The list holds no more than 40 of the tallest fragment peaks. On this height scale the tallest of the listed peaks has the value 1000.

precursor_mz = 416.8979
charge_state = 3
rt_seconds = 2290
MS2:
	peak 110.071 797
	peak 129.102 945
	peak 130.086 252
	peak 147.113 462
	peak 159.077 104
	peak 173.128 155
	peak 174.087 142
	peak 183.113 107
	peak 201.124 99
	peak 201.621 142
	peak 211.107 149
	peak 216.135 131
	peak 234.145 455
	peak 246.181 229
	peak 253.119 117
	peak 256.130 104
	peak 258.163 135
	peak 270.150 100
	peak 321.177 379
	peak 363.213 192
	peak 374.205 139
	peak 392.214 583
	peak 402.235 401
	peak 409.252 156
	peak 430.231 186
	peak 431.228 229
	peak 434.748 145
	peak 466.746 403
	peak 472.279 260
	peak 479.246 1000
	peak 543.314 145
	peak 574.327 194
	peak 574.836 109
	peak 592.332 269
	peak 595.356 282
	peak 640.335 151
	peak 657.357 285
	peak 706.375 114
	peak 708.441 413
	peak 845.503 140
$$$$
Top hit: TKEALNLSASSK
Confidence: 99%
Modified residues: none; Chemical formula: C52H93N15O20; Calculated monoisotopic mass: 1247.6721 Da; Bond coverage: 8 of 11; Measured neutral mass: 1247.672 Da; Order taken from the database: T1-A4
Fragment ions: y1-H2O = 129.102; y1-NH3 = 130.086; y1 = 147.113; internal SA = 159.077; internal LS-CO = 173.128; internal LS-H2O = 183.113; internal LS = 201.124; y2-H2O = 216.135; y2 = 234.145; y3 = 321.177; y4-H2O = 374.205; y4 = 392.214; b4 = 430.231; y5 = 479.246; b5 = 543.314; y6 = 592.332; b6-NH3 = 640.335; b6 = 657.357; y7 = 706.375
Apparently also in the isolation window: VIRPELHPASK (3+, m/z 416.25): y4 = 402.235; b5 = 595.356; b6 = 708.441; b7 = 845.503

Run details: Protein cleavage by trypsin. Measured on Orbitrap Exploris 480 (HCD).